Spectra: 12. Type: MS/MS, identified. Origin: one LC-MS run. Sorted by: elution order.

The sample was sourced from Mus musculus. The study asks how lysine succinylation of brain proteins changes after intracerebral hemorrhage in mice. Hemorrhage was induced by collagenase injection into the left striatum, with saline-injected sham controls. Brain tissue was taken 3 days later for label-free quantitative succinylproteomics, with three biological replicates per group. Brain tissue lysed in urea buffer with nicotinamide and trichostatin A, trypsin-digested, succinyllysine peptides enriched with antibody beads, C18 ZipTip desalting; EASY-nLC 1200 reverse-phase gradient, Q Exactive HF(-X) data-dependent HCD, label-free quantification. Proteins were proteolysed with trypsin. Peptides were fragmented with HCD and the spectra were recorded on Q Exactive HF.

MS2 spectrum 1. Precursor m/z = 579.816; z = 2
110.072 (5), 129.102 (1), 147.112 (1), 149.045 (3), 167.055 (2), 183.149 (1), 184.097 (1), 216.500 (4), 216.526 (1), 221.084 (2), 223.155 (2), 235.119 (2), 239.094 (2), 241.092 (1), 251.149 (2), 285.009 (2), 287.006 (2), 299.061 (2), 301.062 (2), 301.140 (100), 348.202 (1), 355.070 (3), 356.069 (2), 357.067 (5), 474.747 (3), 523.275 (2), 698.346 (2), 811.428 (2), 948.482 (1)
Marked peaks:
| m/z | ion |
|---|---|
| 110.072 | H immonium |
| 474.747 | y7++ |
| 698.346 | y5 |
| 523.275 | y8++ |
| 811.428 | y6 |
| 183.149 | a2 |
| 348.202 | b3 |
| 129.102 | y1-H2O |
| 948.482 | y7 |
| 147.112 | y1 |
Suggested sequence: LPHLGK[+100.0160]HEK
Posterior probability: 90%
Alternative assignments: none
Modified residues: succinylation on K6; Elemental formula: C52H83N15O15; Monoisotopic mass: 1157.6193 Da; Measured neutral mass: 1157.617 Da

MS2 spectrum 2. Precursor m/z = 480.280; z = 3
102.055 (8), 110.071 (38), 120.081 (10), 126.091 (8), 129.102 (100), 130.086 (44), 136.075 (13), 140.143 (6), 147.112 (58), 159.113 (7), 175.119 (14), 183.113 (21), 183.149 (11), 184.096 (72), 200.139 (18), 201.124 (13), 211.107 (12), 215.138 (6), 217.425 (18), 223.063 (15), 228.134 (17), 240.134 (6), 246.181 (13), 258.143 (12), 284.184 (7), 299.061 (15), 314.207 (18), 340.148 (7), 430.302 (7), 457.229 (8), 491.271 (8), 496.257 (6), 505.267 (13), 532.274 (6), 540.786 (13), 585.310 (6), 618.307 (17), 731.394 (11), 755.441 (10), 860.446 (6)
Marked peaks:
| m/z | ion |
|---|---|
| 129.102 | y1-H2O |
| 147.112 | y1 |
| 130.086 | y1-NH3 |
| 110.071 | H immonium |
| 505.267 | b8++ |
| 540.786 | b9++ |
| 201.124 | a1 |
| 246.181 | y2 |
| 755.441 | y7 |
| 457.229 | b3 |
| 102.055 | E immonium |
| 430.302 | y4 |
| 284.184 | y5++ |
| 532.274 | b9-NH3++ |
Suggested sequence: K[+100.0160]VEKVTSHAIVK
Posterior probability: 98%
Alternative assignments: none
Modified residues: succinylation on K1; Elemental formula: C64H111N17O20; Monoisotopic mass: 1437.8191 Da; Measured neutral mass: 1437.818 Da

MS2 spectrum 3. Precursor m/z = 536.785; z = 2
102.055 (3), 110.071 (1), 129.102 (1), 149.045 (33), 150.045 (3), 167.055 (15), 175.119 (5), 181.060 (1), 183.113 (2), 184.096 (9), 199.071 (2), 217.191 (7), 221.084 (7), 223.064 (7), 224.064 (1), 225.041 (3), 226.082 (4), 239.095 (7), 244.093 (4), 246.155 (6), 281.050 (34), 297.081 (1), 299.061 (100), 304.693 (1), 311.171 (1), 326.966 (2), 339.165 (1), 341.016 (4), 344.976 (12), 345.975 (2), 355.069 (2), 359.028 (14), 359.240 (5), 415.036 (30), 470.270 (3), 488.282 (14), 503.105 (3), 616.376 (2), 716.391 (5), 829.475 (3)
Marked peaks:
| m/z | ion |
|---|---|
| 488.282 | y4 |
| 246.155 | y2 |
| 175.119 | y1 |
| 716.391 | y5 |
| 359.240 | y3 |
| 244.093 | b2 |
| 226.082 | b2-H2O |
| 829.475 | y6 |
| 102.055 | a1 |
| 470.270 | y4-H2O |
| 339.165 | b3-H2O |
Suggested sequence: ENLK[+100.0160]EIAR
Posterior probability: 90%
Alternative assignments: none
Modified residues: succinylation on K4; Elemental formula: C45H77N13O17; Monoisotopic mass: 1071.5560 Da; Measured neutral mass: 1071.555 Da

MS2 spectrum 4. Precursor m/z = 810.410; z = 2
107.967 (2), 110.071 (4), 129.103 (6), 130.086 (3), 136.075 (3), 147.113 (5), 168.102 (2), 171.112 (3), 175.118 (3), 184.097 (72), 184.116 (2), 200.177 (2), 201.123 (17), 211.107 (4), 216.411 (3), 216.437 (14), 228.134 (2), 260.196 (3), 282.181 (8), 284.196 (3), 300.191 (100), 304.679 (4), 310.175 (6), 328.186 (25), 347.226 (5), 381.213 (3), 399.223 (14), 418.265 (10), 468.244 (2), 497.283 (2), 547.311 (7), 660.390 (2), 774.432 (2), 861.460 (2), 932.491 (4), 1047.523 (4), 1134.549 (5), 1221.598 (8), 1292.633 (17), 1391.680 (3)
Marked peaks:
| m/z | ion |
|---|---|
| 300.191 | a2 |
| 328.186 | b2 |
| 1292.633 | y13 |
| 201.123 | a1 |
| 399.223 | b3 |
| 418.265 | y4 |
| 1221.598 | y12 |
| 547.311 | y5 |
| 310.175 | b2-H2O |
| 129.103 | y1-H2O |
| 147.113 | y1 |
| 347.226 | y3 |
| 1134.549 | y11 |
| 932.491 | y9 |
| 1047.523 | y10 |
| 171.112 | internal-VA |
| 260.196 | y2 |
| 130.086 | y1-NH3 |
| 381.213 | b3-H2O |
| 1391.680 | y14 |
| 861.460 | y8 |
| 660.390 | y6 |
| 774.432 | y7 |
| 468.244 | b4-H2O |
| 228.134 | internal-NI |
Suggested sequence: K[+100.0160]VASSDASNIEASIK
Posterior probability: 99%
Alternative assignments: none
Modified residues: succinylation on K1; Elemental formula: C67H114N18O28; Monoisotopic mass: 1618.8050 Da; Measured neutral mass: 1618.805 Da

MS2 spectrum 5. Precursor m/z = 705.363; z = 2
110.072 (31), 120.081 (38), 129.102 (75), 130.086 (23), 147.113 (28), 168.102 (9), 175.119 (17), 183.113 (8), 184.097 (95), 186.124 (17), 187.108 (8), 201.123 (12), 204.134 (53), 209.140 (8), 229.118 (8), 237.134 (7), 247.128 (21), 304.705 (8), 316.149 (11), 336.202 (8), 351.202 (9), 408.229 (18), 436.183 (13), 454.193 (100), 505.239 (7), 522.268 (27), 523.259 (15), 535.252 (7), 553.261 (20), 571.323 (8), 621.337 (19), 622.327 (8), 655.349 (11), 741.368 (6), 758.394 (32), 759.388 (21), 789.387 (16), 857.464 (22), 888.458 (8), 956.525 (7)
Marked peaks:
| m/z | ion |
|---|---|
| 454.193 | b3 |
| 129.102 | y1-H2O |
| 204.134 | y2 |
| 120.081 | F immonium |
| 758.394 | y7 |
| 110.072 | H immonium |
| 147.113 | y1 |
| 522.268 | y5 |
| 130.086 | y1-NH3 |
| 857.464 | y8 |
| 553.261 | b4 |
| 621.337 | y6 |
| 408.229 | y4 |
| 186.124 | y2-H2O |
| 789.387 | b6 |
| 436.183 | b3-H2O |
| 351.202 | y3 |
| 187.108 | y2-NH3 |
| 888.458 | b7 |
| 336.202 | internal-VVH |
| 209.140 | internal-VH-CO |
| 237.134 | internal-VH |
| 505.239 | y5-NH3 |
| 535.252 | b4-H2O |
| 956.525 | y9 |
| 741.368 | y7-NH3 |
Suggested sequence: [-17.0265]-QNK[+100.0160]VVHVNGFGK
Posterior probability: 99%
Alternative assignments: none
Modified residues: cyclisation to pyroglutamate on the N-terminus and succinylation on K3; Elemental formula: C63H96N18O19; Monoisotopic mass: 1408.7099 Da; Measured neutral mass: 1408.711 Da

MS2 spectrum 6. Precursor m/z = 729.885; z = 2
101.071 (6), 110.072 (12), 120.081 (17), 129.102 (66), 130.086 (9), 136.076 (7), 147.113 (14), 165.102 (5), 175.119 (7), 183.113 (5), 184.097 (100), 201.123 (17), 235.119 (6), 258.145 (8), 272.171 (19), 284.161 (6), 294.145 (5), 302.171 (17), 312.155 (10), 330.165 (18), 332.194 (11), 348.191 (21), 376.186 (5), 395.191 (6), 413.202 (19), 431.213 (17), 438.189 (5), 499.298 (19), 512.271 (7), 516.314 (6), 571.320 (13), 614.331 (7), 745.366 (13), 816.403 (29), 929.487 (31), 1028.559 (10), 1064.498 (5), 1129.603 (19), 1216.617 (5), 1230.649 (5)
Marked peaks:
| m/z | ion |
|---|---|
| 929.487 | y8 |
| 816.403 | y7 |
| 499.298 | y4 |
| 272.171 | y2 |
| 1129.603 | y10 |
| 413.202 | b3-H2O |
| 330.165 | b2 |
| 201.123 | a1 |
| 431.213 | b3 |
| 302.171 | a2 |
| 745.366 | y6 |
| 1028.559 | y9 |
| 312.155 | b2-H2O |
| 614.331 | y5 |
| 512.271 | b4-H2O |
| 175.119 | y1 |
| 101.071 | Q immonium |
| 1230.649 | y11 |
Suggested sequence: K[+100.0160]TTVLAMDQVPR
Posterior probability: 99%
Alternative assignments: none
Modified residues: succinylation on K1; Elemental formula: C62H107N17O21S; Monoisotopic mass: 1457.7548 Da; Measured neutral mass: 1457.755 Da

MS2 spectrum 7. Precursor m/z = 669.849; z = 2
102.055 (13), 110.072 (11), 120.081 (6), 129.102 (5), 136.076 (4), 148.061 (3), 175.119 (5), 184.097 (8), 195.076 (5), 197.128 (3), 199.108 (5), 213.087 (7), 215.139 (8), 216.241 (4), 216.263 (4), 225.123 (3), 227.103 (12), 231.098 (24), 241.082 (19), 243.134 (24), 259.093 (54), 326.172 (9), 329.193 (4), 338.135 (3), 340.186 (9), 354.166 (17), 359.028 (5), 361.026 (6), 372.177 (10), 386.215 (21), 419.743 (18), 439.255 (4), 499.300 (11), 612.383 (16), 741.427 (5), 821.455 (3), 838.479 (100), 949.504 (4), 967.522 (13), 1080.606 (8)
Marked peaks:
| m/z | ion |
|---|---|
| 838.479 | y8 |
| 259.093 | b2 |
| 231.098 | a2 |
| 243.134 | internal-EL |
| 386.215 | y4 |
| 241.082 | b2-H2O |
| 419.743 | y8++ |
| 354.166 | b3-H2O |
| 612.383 | y6 |
| 102.055 | a1 |
| 967.522 | y9 |
| 227.103 | internal-EP |
| 499.300 | y5 |
| 372.177 | b3 |
| 340.186 | internal-LEP |
| 1080.606 | y10 |
| 215.139 | internal-EL-CO |
| 741.427 | y7 |
| 199.108 | internal-EP-CO |
| 175.119 | y1 |
| 329.193 | y3 |
| 949.504 | y9-H2O |
| 225.123 | internal-EL-H2O |
| 821.455 | y8-NH3 |
Suggested sequence: EELEPELLGGPR
Posterior probability: 99%
Alternative assignments: none
Modified residues: none; Elemental formula: C58H95N15O21; Monoisotopic mass: 1337.6827 Da; Measured neutral mass: 1337.683 Da

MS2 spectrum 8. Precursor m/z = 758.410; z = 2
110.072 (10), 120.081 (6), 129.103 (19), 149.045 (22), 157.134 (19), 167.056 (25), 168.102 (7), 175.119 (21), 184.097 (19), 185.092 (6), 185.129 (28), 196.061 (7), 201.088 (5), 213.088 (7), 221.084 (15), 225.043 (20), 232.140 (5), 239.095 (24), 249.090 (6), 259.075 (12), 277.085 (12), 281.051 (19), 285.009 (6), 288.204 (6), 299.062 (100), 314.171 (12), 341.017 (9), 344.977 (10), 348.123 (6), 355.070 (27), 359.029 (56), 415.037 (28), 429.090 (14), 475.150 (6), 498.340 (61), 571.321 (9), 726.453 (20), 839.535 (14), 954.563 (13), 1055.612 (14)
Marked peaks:
| m/z | ion |
|---|---|
| 498.340 | y4 |
| 185.129 | b2 |
| 175.119 | y1 |
| 726.453 | y5 |
| 157.134 | a2 |
| 839.535 | y6 |
| 1055.612 | y8 |
| 954.563 | y7 |
| 314.171 | b3 |
| 288.204 | y2 |
| 348.123 | internal-AEM[+15.9949] |
Suggested sequence: IAEM[+15.9949]TDIK[+100.0160]PILR
Posterior probability: 99%
Alternative assignments: none
Modified residues: oxidation on M4 and succinylation on K8; Elemental formula: C66H114N16O22S; Monoisotopic mass: 1514.8014 Da; Measured neutral mass: 1514.805 Da

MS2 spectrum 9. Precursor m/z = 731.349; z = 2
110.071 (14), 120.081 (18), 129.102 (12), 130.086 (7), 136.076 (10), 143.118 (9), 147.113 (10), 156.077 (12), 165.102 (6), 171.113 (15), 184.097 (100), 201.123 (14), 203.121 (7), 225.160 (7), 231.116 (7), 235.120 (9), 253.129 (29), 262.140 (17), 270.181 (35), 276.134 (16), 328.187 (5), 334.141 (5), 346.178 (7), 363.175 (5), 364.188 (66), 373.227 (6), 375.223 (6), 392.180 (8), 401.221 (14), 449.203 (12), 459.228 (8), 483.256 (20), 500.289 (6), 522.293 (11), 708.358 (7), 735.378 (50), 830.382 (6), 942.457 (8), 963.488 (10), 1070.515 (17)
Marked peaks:
| m/z | ion |
|---|---|
| 364.188 | a2 |
| 120.081 | F immonium |
| 1070.515 | y10 |
| 262.140 | y2 |
| 201.123 | a1 |
| 449.203 | b3 |
| 129.102 | y1-H2O |
| 522.293 | y4 |
| 147.113 | y1 |
| 136.076 | Y immonium |
| 392.180 | b2 |
| 942.457 | y8 |
| 130.086 | y1-NH3 |
| 708.358 | y6 |
| 375.223 | y3 |
| 334.141 | internal-FGE |
Suggested sequence: K[+100.0160]YGASFGEFIDK
Posterior probability: 99%
Alternative assignments: none
Modified residues: succinylation on K1; Elemental formula: C68H96N14O22; Monoisotopic mass: 1460.6824 Da; Measured neutral mass: 1460.683 Da

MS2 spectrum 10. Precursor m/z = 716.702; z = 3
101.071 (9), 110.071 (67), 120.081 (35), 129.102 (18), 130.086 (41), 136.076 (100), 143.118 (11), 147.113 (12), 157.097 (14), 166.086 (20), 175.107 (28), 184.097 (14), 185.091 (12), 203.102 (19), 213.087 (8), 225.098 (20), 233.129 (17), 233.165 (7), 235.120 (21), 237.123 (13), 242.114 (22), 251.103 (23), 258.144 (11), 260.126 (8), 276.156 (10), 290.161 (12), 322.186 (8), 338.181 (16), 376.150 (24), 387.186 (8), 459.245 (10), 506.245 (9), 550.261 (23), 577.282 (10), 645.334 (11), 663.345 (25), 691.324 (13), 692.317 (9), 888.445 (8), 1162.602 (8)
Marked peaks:
| m/z | ion |
|---|---|
| 110.071 | H immonium |
| 120.081 | F immonium |
| 175.107 | a2 |
| 242.114 | b3-H2O |
| 203.102 | b2 |
| 185.091 | b2-H2O |
| 459.245 | y3 |
| 322.186 | y2 |
| 1162.602 | y8 |
| 260.126 | b3 |
| 888.445 | y13++ |
Suggested sequence: TTGIVETHFTFK[+100.0160]NLHFR
Posterior probability: 90%
Alternative assignments: none
Modified residues: succinylation on K12; Elemental formula: C99H146N26O28; Monoisotopic mass: 2147.0800 Da; Measured neutral mass: 2147.084 Da

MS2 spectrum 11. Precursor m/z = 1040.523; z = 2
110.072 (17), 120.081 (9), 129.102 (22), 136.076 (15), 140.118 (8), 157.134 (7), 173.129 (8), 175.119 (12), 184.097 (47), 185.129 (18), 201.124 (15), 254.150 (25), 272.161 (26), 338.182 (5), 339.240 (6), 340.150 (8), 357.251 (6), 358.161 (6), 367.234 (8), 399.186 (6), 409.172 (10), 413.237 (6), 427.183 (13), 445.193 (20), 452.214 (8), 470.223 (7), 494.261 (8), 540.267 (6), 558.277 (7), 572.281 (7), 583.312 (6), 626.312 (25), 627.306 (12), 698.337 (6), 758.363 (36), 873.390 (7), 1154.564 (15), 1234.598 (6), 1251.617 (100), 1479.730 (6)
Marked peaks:
| m/z | ion |
|---|---|
| 1251.617 | y10 |
| 758.363 | y5 |
| 272.161 | b3 |
| 254.150 | b3-H2O |
| 626.312 | y10++ |
| 445.193 | internal-SEK[+100.0160] |
| 185.129 | b2 |
| 201.124 | internal-SL |
| 136.076 | Y immonium |
| 1154.564 | y9 |
| 427.183 | internal-SEK[+100.0160]-H2O |
| 175.119 | y1 |
| 173.129 | internal-SL-CO |
| 494.261 | internal-K[+100.0160]PPA |
| 340.150 | internal-EK[+100.0160]-H2O |
| 367.234 | b4-H2O |
| 873.390 | y6 |
| 157.134 | a2 |
| 572.281 | y4 |
| 558.277 | internal-LSEK[+100.0160] |
| 583.312 | b6-H2O |
| 358.161 | internal-EK[+100.0160] |
| 1234.598 | y10-NH3 |
| 1479.730 | y11 |
| 338.182 | y2 |
Suggested sequence: LASLSEK[+100.0160]PPAIDWAYYR
Posterior probability: 99%
Alternative assignments: none
Modified residues: succinylation on K7; Elemental formula: C97H142N22O29; Monoisotopic mass: 2079.0313 Da; Measured neutral mass: 2079.031 Da

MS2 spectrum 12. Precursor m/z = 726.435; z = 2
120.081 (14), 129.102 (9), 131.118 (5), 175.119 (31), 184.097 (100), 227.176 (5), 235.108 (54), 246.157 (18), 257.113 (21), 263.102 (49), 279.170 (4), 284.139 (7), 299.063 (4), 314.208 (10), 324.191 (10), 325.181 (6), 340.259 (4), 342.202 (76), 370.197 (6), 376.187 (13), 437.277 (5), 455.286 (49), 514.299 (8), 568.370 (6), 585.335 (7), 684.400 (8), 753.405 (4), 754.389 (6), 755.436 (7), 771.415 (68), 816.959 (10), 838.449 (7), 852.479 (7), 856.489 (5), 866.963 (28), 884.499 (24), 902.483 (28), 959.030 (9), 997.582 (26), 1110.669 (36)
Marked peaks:
| m/z | ion |
|---|---|
| 342.202 | b2 |
| 771.415 | y6 |
| 455.286 | b3 |
| 1110.669 | y9 |
| 175.119 | y1 |
| 997.582 | y8 |
| 884.499 | y7 |
| 246.157 | y2 |
| 324.191 | b2-H2O |
| 314.208 | a2 |
| 284.139 | internal-PW |
| 568.370 | b4 |
| 754.389 | y6-NH3 |
| 437.277 | b3-H2O |
| 227.176 | internal-LL |
| 340.259 | internal-LLL |
| 753.405 | y6-H2O |
Suggested sequence: LK[+100.0160]LLLPWLEAR
Posterior probability: 99%
Alternative assignments: none
Modified residues: succinylation on K2; Elemental formula: C70H114N16O17; Monoisotopic mass: 1450.8548 Da; Measured neutral mass: 1450.855 Da